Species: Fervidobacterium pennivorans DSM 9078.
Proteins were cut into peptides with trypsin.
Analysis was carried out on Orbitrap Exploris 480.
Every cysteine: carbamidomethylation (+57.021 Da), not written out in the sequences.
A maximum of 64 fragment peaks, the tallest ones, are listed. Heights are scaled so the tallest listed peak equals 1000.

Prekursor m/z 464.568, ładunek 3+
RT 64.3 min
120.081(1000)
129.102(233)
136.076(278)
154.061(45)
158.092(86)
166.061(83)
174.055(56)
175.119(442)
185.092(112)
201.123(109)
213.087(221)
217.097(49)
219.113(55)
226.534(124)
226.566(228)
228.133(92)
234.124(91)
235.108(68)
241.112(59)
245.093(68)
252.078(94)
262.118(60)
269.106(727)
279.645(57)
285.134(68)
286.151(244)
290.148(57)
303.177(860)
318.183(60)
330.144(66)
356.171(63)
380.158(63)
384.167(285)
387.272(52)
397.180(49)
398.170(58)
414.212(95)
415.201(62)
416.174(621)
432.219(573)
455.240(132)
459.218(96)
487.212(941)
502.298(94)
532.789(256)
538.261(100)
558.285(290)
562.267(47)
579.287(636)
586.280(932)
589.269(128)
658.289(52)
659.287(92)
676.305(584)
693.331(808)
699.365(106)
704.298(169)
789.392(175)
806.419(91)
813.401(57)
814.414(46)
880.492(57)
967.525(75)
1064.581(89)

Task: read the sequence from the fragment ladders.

For precursor m/z 464.568 and charge 3+: neutral mass 1390.682 Da.

y ions read from the C-terminal end; the starting point is water plus a proton (19.018):
y1 175.119: +156.101 = R
y2 303.177: +128.058 = Q
y3 432.219: +129.042 = E
y4 579.287: +147.068 = F
y5 693.331: +114.044 = N
y6 806.419: +113.088 = L/I
From the last y ion to the whole peptide (MH+): 585.27 = a gap of unknown composition

From a start of one proton (1.007), the b ions read from the N-terminal end:
b2 269.106: +268.099 = a gap that could be H + M
b3 416.174: +147.068 = F
b4 487.212: +71.038 = A
b5 586.280: +99.068 = V
b6 699.365: +113.085 = L/I
b7 813.401: +114.036 = N

Result: <gap 268.099>FAVLNFEQR, incomplete where a mass is shown. Leu and Ile weigh the same, so both are written L.

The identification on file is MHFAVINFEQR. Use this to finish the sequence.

The gap of 268.099 is MH, calculated 268.099.
The whole peptide comes to 1390.682 Da, against 1390.682 measured.

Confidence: near certain
Peak identities: imm F = 120.081 | y1-NH3 = 158.092 | y1 = 175.119 | int(FA) = 219.113 | int(IN) = 228.133 | int(NF-CO) = 234.124 | a2 = 241.112 | int(NF) = 262.118 | b2 = 269.106 | int(HF) = 285.134 | y2-NH3 = 286.151 | y4++ = 290.148 | y2 = 303.177 | int(FAV) = 318.183 | int(HFA) = 356.171 | y3-H2O = 414.212 | b3 = 416.174 | y3 = 432.219 | int(HFAV) = 455.240 | a4 = 459.218 | b4 = 487.212 | a5 = 558.285 | y4-NH3 = 562.267 | y4 = 579.287 | b5 = 586.280 | y5-NH3 = 676.305 | y5 = 693.331 | b6 = 699.365 | y6-NH3 = 789.392 | y6 = 806.419 | b7 = 813.401